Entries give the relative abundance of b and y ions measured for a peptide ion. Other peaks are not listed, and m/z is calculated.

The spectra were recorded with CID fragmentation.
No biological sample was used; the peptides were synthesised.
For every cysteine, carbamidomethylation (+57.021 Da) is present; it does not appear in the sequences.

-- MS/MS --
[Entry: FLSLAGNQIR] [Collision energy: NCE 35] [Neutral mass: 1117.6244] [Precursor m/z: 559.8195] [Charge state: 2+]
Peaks
- 175.119 | 5.1 (y1)
- 261.160 | 21.7 (b2)
- 288.203 | 10.1 (y2)
- 294.167 | 0.1 (y5^2+)
- 329.685 | 1.0 (y6^2+)
- 348.192 | 12.6 (b3)
- 386.227 | 0.9 (y7^2+)
- 416.262 | 6.6 (y3)
- 429.743 | 14.8 (y8^2+)
- 461.276 | 5.5 (b4)
- 486.285 | 5.3 (y9^2+)
- 530.305 | 11.1 (y4)
- 532.313 | 28.3 (b5)
- 587.326 | 100.0 (y5)
- 589.334 | 3.3 (b6)
- 658.363 | 68.0 (y6)
- 703.377 | 1.6 (b7)
- 771.447 | 19.4 (y7)
- 831.436 | 4.5 (b8)
- 858.479 | 88.6 (y8)
- 944.520 | 9.9 (b9)
- 971.563 | 0.8 (y9)

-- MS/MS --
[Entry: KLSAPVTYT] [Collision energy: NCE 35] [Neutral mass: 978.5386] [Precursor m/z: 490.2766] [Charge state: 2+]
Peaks
- 242.186 | 3.8 (b2)
- 249.158 | 0.3 (b5^2+)
- 283.129 | 40.3 (y2)
- 329.218 | 7.5 (b3)
- 349.216 | 1.9 (b7^2+)
- 384.177 | 16.5 (y3)
- 400.255 | 44.8 (b4)
- 430.747 | 22.7 (b8^2+)
- 483.245 | 5.2 (y4)
- 497.308 | 0.7 (b5)
- 580.298 | 40.8 (y5)
- 596.377 | 47.6 (b6)
- 651.335 | 9.2 (y6)
- 697.424 | 87.1 (b7)
- 738.367 | 4.5 (y7)
- 851.451 | 0.8 (y8)
- 860.488 | 100.0 (b8)

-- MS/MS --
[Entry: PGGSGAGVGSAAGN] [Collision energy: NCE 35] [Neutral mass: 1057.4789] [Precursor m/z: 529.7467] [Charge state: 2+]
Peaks
- 155.081 | 0.1 (b2)
- 190.082 | 7.0 (y2)
- 212.103 | 1.0 (b3)
- 261.119 | 7.3 (y3)
- 299.135 | 3.3 (b4)
- 332.156 | 5.6 (y4)
- 356.156 | 1.1 (b5)
- 419.188 | 8.7 (y5)
- 427.194 | 13.5 (b6)
- 476.210 | 100.0 (y6)
- 484.215 | 2.2 (b7)
- 575.278 | 4.5 (y7)
- 583.283 | 96.5 (b8)
- 632.300 | 15.7 (y8)
- 640.305 | 7.8 (b9)
- 703.337 | 3.0 (y9)
- 727.337 | 7.7 (b10)
- 760.358 | 5.8 (y10)
- 798.374 | 14.1 (b11)
- 847.390 | 2.0 (y11)
- 869.411 | 25.1 (b12)
- 926.433 | 11.9 (b13)

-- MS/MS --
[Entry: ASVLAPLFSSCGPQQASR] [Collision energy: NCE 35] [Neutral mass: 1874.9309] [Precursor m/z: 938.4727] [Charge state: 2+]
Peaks
- 262.151 | 0.6 (y2)
- 333.188 | 5.1 (y3)
- 371.229 | 4.8 (b4)
- 442.266 | 10.5 (b5)
- 461.247 | 3.0 (y4)
- 539.241 | 0.9 (y10^2+)
- 539.319 | 0.9 (b6)
- 589.305 | 0.6 (y5)
- 652.403 | 3.1 (b7)
- 669.317 | 0.6 (y12^2+)
- 686.358 | 11.0 (y6)
- 717.843 | 62.1 (y13^2+)
- 743.379 | 21.7 (y7)
- 753.362 | 25.8 (y14^2+)
- 799.471 | 8.7 (b8)
- 809.904 | 11.6 (y15^2+)
- 859.438 | 5.3 (y16^2+)
- 886.503 | 7.0 (b9)
- 903.410 | 14.0 (y8)
- 973.535 | 3.5 (b10)
- 990.442 | 19.7 (y9)
- 1077.474 | 32.5 (y10)
- 1133.566 | 7.3 (b11)
- 1190.587 | 5.5 (b12)
- 1224.543 | 17.9 (y11)
- 1287.640 | 0.4 (b13)
- 1337.627 | 2.9 (y12)
- 1415.699 | 3.5 (b14)
- 1434.679 | 100.0 (y13)
- 1505.717 | 12.1 (y14)
- 1543.757 | 6.4 (b15)
- 1614.794 | 6.2 (b16)
- 1618.801 | 0.7 (y15)
- 1701.827 | 3.5 (b17)

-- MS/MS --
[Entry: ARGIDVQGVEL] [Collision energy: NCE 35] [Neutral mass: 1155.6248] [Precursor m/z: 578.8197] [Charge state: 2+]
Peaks
- 261.145 | 17.0 (y2)
- 285.167 | 1.4 (b3)
- 360.213 | 1.7 (y3)
- 370.706 | 2.0 (b7^2+)
- 398.251 | 10.2 (b4)
- 417.234 | 6.8 (y4)
- 513.272 | 90.7 (b10^2+)
- 513.278 | 90.7 (b5)
- 545.293 | 12.9 (y5)
- 612.346 | 23.4 (b6)
- 644.361 | 4.4 (y6)
- 740.405 | 36.3 (b7)
- 759.388 | 2.6 (y7)
- 797.426 | 16.1 (b8)
- 872.472 | 0.1 (y8)
- 896.495 | 100.0 (b9)
- 929.494 | 1.4 (y9)
- 1025.537 | 7.1 (b10)
- 1085.595 | 0.1 (y10)

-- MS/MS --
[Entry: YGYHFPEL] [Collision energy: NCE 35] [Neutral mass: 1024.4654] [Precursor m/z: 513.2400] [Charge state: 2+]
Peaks
- 221.092 | 5.3 (b2)
- 261.111 | 2.3 (b4^2+)
- 261.145 | 2.3 (y2)
- 334.645 | 0.4 (b5^2+)
- 358.197 | 25.0 (y3)
- 383.171 | 5.9 (b6^2+)
- 384.155 | 0.9 (b3)
- 403.198 | 0.3 (y6^2+)
- 431.708 | 1.1 (y7^2+)
- 447.693 | 100.0 (b7^2+)
- 505.266 | 18.7 (y4)
- 521.214 | 7.6 (b4)
- 642.325 | 3.5 (y5)
- 668.283 | 35.9 (b5)
- 765.336 | 12.5 (b6)
- 805.388 | 9.2 (y6)
- 862.409 | 8.4 (y7)
- 894.378 | 75.0 (b7)